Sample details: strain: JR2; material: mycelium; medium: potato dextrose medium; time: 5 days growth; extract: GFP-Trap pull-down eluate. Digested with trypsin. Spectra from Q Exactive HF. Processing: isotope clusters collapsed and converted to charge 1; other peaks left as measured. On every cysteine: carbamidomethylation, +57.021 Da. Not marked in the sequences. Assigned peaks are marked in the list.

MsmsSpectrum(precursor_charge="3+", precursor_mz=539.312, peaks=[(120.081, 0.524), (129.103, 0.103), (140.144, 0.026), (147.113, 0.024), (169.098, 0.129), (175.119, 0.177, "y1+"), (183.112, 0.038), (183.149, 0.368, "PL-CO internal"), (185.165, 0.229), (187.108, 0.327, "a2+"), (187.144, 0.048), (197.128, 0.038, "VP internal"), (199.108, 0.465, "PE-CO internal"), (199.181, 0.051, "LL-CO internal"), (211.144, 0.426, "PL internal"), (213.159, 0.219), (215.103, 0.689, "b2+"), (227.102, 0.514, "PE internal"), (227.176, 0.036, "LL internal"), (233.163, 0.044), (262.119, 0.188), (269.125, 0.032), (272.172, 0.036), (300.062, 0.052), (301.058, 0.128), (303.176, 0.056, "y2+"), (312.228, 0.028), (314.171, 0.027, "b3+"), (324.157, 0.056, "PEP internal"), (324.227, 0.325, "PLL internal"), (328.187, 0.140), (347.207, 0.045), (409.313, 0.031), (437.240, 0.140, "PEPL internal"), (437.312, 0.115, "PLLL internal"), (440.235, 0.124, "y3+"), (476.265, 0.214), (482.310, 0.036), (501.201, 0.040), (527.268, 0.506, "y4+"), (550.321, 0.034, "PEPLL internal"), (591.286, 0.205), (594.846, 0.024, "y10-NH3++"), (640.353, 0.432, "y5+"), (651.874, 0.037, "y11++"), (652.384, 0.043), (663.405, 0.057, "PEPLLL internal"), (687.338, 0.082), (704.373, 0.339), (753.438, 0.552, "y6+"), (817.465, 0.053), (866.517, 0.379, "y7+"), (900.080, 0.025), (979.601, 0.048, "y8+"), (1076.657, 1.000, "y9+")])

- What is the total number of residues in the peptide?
  A total of 14 residues.

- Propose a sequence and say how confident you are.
  VDVPEPLLLISHQR
Probability: 99%
Runners-up: none found

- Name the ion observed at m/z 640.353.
  The ion y5+ gives the peak at m/z 640.353; it corresponds to the last 5 residues (ISHQR), charge 1+.

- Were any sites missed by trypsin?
  Missed cleavages: none.